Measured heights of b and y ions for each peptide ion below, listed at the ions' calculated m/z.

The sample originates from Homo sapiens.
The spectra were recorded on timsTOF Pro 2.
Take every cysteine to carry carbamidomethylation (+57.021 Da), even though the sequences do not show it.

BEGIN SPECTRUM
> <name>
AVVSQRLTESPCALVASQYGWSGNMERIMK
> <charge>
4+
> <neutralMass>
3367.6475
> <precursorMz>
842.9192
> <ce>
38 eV
      Mass     I(rel)        ion
  1399.700       0.39        b13
  1308.619       0.53        y11
  1257.582       0.29     y22 2+
  1224.602       0.34     b23 2+
  1193.061       0.54     y21 2+
  1149.545       0.51     y20 2+
  1101.019       0.30     y19 2+
  1071.579       0.35        b10
  1065.518       0.11         y9
  1021.003       0.47     y18 2+
   985.485       0.85     y17 2+
   984.547       0.59         b9
   978.486       0.32         y8
   928.943       1.00     y16 2+
   879.409       0.58     y15 2+
   855.505       0.34         b8
   843.890       0.50     y14 2+
   841.948       0.95     b16 2+
   806.430       0.48     b15 2+
   800.374       0.66     y13 2+
   756.896       0.60     b14 2+
   754.457       0.60         b7
   700.354       0.53     b13 2+
   676.381       0.48         y5
   664.835       0.72     b12 2+
   654.813       0.64     y11 2+
   641.373       0.50         b6
   584.820       0.70     b11 2+
   547.338       0.39         y4
   536.293       0.56     b10 2+
   489.747       0.57      y8 2+
   391.237       0.33         y3
END SPECTRUM

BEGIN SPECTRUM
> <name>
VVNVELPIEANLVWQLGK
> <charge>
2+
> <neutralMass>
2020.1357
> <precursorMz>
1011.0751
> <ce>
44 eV
      Mass     I(rel)        ion
  1609.895       0.10        y14
  1576.873       0.07        b14
  1480.852       0.17        y13
  1390.794       0.09        b13
  1367.768       0.55        y12
  1291.726       0.19        b12
  1270.715       0.13        y11
  1178.642       0.07        b11
  1157.631       0.20        y10
  1064.599       0.12        b10
  1028.589       0.24         y9
   993.562       0.07         b9
   957.552       0.35         y8
   864.519       0.15         b8
   843.509       0.16         y7
   751.435       0.12         b7
   730.425       0.30         y6
   654.382       1.00         b6
   631.356       0.40         y5
   541.298       0.70         b5
   445.277       0.12         y4
   412.255       0.28         b4
   317.218       0.09         y3
   313.187       0.43         b3
END SPECTRUM

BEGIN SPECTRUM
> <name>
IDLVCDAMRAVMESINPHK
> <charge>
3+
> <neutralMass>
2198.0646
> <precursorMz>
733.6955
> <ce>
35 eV
      Mass     I(rel)        ion
  1591.728       0.22        b14
  1244.613       0.40        b11
  1145.544       0.26        b10
  1125.572       0.17        y10
  1054.535       0.30         y9
  1043.498       0.55     y18 2+
   985.984       0.53     y17 2+
   958.457       0.38     b17 2+
   955.467       0.41         y8
   929.442       0.62     y16 2+
   918.406       0.37         b8
   879.908       1.00     y15 2+
   824.426       0.37         y7
   799.893       0.13     y14 2+
   796.367       0.47     b14 2+
   787.365       0.21         b7
   752.852       0.34     b13 2+
   742.379       0.38     y13 2+
   706.860       0.46     y12 2+
   695.383       0.20         y6
   641.340       0.80     y11 2+
   622.810       0.46     b11 2+
   608.352       0.28         y5
   601.301       0.57         b5
   573.276       0.37     b10 2+
   537.757       0.47      b9 2+
   527.771       0.51      y9 2+
   495.267       0.65         y4
   441.271       0.47         b4
   381.224       0.44         y3
   342.202       0.76         b3
   229.118       0.50         b2
END SPECTRUM